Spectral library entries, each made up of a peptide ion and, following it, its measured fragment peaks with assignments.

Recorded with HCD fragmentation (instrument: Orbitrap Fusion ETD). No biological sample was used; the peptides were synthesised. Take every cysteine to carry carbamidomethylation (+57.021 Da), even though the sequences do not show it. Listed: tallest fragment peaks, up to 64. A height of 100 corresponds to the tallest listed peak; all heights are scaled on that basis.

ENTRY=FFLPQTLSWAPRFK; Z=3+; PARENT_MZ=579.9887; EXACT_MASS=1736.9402
m/z,INTENSITY,Annotation
101.071,2,imm. Q
115.087,2,
120.081,54,imm. F
129.102,1,y(1)-H2O
130.065,2,
147.113,2,y(1)
159.092,4,imm. W
178.207,2,
183.149,3,int. LP-CO
198.124,4,int. PQ-CO
211.144,3,int. LP
226.119,21,int. PQ
233.166,3,int. FL-CO
261.160,1,int. FL
267.149,79,a(2)
295.144,63,b(2)
309.156,6,int. PQT-H2O
327.166,11,int. PQT
339.204,1,int. LPQ
358.691,1,
408.227,5,b(3)
412.257,2,
419.239,1,
422.240,5,
438.577,2,
440.250,6,int. LPQT
444.246,10,y(11)³⁺
450.284,1,y(3)
481.940,3,y(12)³⁺
482.613,2,
509.273,2,
523.299,6,
527.281,2,int. PQTLS
544.301,1,y(9)-H2O²⁺
547.335,23,y(4)
553.317,3,
553.811,2,
592.815,2,
601.818,3,
608.334,3,y(10)-H2O²⁺
608.832,5,y(10)-NH3²⁺
617.340,6,y(10)²⁺
618.372,17,y(5)
648.348,7,
656.861,13,y(11)-H2O²⁺
665.867,100,y(11)²⁺
695.355,2,
713.395,3,
713.908,4,
722.410,38,y(12)²⁺
734.387,1,b(6)
751.437,2,
763.389,1,
766.391,1,
784.400,2,
795.947,5,y(13)²⁺
804.452,13,y(6)
864.518,3,
891.484,24,y(7)
1004.567,10,y(8)
1105.611,18,y(9)
1233.688,3,
1234.671,2,
1330.717,2,y(11)
Estimated probability: 0.99

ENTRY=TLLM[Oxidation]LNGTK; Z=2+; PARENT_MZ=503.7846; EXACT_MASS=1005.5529
m/z,INTENSITY,Annotation
101.071,3,
120.081,3,
129.102,8,y(1)-H2O
130.086,2,y(1)-NH3
136.076,2,
143.118,4,
147.113,5,y(1)
169.133,2,
173.129,3,
175.119,3,
180.102,3,
187.144,100,a(2)
197.128,2,b(2)-H2O
199.180,17,int. LL-CO
201.124,2,
207.112,1,
215.139,37,b(2)
227.176,6,int. LL
248.160,2,y(2)
249.123,2,
261.127,4,int. LM[Oxidation]
305.182,5,y(3)
310.213,2,b(3)-H2O
328.222,4,b(3)
364.719,7,y(7)-CH4SO²⁺
374.210,2,int. LLM[Oxidation]
375.169,1,int. M[Oxidation]LN
396.718,21,y(7)²⁺
401.216,2,y(4)-H2O
402.204,3,
419.225,8,y(4)
453.262,6,y(8)²⁺
471.784,2,prec-CH4SO²⁺
475.256,2,b(4)
494.783,4,prec-H2O²⁺
532.310,18,y(5)
560.375,2,
579.278,4,
598.318,2,
615.347,11,y(6)-CH4SO
631.400,2,
646.320,2,
655.858,1,
661.336,2,y(6)-H2O
678.346,2,
679.344,34,y(6)
706.382,1,
710.417,2,
711.402,2,
720.443,1,
728.430,35,y(7)-CH4SO
744.480,2,
759.400,1,b(7)
774.421,3,y(7)-H2O
775.415,3,y(7)-H2O 13C
779.396,13,
781.388,4,
792.428,71,y(7)
905.514,3,y(8)
Estimated probability: 0.99